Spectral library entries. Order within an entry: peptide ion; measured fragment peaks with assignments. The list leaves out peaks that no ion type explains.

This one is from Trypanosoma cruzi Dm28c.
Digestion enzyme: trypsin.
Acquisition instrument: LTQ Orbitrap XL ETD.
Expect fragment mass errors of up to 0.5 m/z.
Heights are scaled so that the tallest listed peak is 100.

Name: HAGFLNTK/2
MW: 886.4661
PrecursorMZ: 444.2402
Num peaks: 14
181.10 17 a2
209.08 58 b2
248.13 18 y2 or b3-H2O
362.12 17 y3
413.44 24 b4
475.43 12 y4
526.40 16 b5
622.44 12 y5
640.41 22 b6
679.46 100 y6
680.47 40 y6 13C
741.47 13 b7
750.48 56 y7
751.58 22 y7 13C
Posterior probability: 99%

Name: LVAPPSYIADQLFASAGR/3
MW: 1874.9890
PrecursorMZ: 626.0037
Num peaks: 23
284.22 12 b3
303.22 14 y3
390.16 62 y4
461.31 78 y5
462.25 24 y5 13C
514.57 12 b10++
574.78 19 y11++
578.58 14 b11++
635.01 27 b12++
699.61 12 b13-H2O++ or y13++
708.59 64 b13++
721.40 19 y7
728.36 28 b7
729.44 16 b7 13C
744.18 47 b14++
787.60 33 b15++
797.19 60 y15++
814.15 25 b16-H2O++
832.62 100 y16++
841.50 18 b8
842.47 12 b8 13C
1155.55 24 b11
1268.63 12 b12
Posterior probability: 99%